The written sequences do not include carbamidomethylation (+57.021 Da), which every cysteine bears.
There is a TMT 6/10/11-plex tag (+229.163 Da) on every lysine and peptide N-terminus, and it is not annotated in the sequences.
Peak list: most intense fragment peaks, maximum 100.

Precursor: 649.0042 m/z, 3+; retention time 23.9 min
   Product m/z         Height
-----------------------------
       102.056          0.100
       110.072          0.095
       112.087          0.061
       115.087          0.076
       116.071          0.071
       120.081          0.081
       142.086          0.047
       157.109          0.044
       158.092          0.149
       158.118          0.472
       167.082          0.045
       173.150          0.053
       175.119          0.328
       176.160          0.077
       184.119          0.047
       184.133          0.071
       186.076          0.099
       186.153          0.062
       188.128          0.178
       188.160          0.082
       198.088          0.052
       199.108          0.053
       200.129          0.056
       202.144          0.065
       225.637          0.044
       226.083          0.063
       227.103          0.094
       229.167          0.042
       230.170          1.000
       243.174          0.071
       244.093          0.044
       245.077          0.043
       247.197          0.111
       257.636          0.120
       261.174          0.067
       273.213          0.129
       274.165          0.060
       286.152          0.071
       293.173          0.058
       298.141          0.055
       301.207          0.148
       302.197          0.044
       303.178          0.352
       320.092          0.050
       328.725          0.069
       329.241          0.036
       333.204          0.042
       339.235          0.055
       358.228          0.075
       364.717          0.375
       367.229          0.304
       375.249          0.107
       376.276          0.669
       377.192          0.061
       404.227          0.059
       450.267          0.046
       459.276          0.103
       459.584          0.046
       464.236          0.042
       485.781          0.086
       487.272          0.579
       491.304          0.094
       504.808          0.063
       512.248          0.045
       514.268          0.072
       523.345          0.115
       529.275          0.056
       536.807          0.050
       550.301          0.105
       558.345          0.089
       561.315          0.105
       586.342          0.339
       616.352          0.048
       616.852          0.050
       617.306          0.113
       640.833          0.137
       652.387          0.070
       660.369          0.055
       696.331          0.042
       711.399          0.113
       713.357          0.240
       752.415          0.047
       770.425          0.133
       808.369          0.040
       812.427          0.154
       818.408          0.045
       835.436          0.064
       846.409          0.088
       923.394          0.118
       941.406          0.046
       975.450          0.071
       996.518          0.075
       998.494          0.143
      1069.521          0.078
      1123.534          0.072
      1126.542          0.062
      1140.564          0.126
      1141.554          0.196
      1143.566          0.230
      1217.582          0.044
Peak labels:
- 175.119: y1+ +R
- 404.227: y3+ +QT
- 846.409: y7+
- 975.450: y8+ +E
- 1217.582: y10+ +LE
- 329.241: b1+ +V
- 243.174: b2++ +R
- 364.717: b4++ +QD
- 485.781: b6++ +LE
- 550.301: b7++ +E
- 157.109: y1-H2O+
- 158.092: y1-NH3+
- 711.399: b4-NH3+
- 102.056: E immonium
- 112.087: R-NH3 immonium
- 230.170: whole tag
Suggested sequence: VRQDLEEAQNEQTR
Match confidence: 85%
Not ruled out: anything else, 15%
Modifications: only the fixed ones
Theoretical neutral mass: 1943.9864 Da
Precursor error: +2.3 ppm
Intensity explained: 23%
Protein's organism: Mus musculus
Observed mass: 1943.991 Da
Order not shown by the fragments: Q3-D4, L5-E6, A8-E11, Q12-T13
Probably co-isolated: AGEVPSPEAGR, charge 2, m/z 649.85; its peaks: y3+ 303.178, b2+ 358.228, b3+ 487.272, y5+ 529.275, b4+ 586.342, y7+ 713.357, b6+ 770.425, y8+ 812.427, b8+ 996.518, y10+ 998.494

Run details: Sample from Mus musculus. The sample: strain: C57BL/6 background; material: tibialis anterior muscle; health: mixed: healthy and Duchenne muscular dystrophy models; time: 80 weeks of age; multiplexed genotypes: wild type, mdx, mdx52 (3 mice each); fraction: IEF fraction 45. Digestion enzyme: trypsin. Recorded with HCD fragmentation (instrument: Q Exactive).